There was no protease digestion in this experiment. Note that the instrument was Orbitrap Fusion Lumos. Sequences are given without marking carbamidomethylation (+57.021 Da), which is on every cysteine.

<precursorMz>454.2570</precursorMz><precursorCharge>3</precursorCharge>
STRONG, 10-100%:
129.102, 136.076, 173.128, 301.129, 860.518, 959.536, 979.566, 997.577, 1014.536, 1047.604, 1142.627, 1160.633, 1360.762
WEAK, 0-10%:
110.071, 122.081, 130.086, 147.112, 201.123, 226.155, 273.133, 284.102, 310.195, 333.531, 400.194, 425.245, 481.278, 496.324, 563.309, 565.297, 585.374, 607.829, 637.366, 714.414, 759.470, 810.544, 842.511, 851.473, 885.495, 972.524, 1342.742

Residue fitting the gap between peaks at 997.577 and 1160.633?
Spacing 163.056 -> tyrosine (Y), residue mass 163.063.

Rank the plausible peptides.
1. SIYHTTRLLEK, probability 0.99

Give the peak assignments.
110.071: H immonium, 129.102: y1-H2O, 130.086: y1-NH3, 136.076: Y immonium, 147.112: y1, 173.128: a2, 201.123: b2, 273.133: internal-YH-CO, 301.129: internal-YH, 425.245: y10^3, 607.829: b10^2, 637.366: y10^2, 759.470: y6, 842.511: y7-H2O, 860.518: y7, 972.524: b8, 979.566: y8-H2O, 997.577: y8, 1142.627: y9-H2O, 1160.633: y9, 1360.762: precursor